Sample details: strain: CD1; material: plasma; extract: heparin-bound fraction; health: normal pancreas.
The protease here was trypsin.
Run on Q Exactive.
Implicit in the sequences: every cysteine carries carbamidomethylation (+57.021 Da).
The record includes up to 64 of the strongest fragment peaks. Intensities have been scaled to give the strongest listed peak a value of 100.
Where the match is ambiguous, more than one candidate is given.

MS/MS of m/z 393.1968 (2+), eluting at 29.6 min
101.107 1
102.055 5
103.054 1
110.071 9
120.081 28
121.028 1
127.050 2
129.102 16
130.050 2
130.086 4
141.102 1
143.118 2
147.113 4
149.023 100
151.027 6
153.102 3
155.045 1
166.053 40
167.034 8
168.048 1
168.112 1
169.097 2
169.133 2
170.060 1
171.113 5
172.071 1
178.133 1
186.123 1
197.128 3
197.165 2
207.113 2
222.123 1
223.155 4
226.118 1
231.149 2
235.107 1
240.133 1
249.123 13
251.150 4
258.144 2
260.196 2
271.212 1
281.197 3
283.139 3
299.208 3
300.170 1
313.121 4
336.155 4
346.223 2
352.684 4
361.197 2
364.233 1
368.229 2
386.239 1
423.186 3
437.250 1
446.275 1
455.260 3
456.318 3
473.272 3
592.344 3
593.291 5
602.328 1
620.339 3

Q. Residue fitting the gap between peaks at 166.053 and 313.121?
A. Taking the difference yields 147.068, in agreement with phenylalanine (F), residue mass 147.068.

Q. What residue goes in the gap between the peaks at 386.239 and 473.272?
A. The residue mass of serine (S) is 87.032, which matches the gap of 87.033.

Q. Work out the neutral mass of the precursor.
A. Result 784.379 Da; calc: (m/z − 1.00728) × 2.

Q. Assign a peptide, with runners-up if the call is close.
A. KGLSSFM[Oxidation] (confidence 99%)

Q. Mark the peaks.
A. a_1 at 101.107, y_1-CH4SO at 102.055, imm F at 120.081, y_1 at 166.053, b_2-H2O at 168.112, b_2-NH3 at 169.097, b_2 at 186.123, internal-GLS-H2O at 240.133, y_2-CH4SO at 249.123, internal-GLS at 258.144, a_3 at 271.212, b_3-H2O at 281.197, b_3 at 299.208, y_2 at 313.121, y_3-CH4SO at 336.155, prec-CH4SO²⁺ at 361.197, b_4-H2O at 368.229, b_4 at 386.239, y_4-CH4SO at 423.186, b_5-H2O at 455.260, b_5 at 473.272, a_6 at 592.344, y_6-CH4SO at 593.291, b_6-H2O at 602.328, b_6 at 620.339

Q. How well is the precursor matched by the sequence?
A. +0.2 ppm, based on a calculated m/z of 393.1967.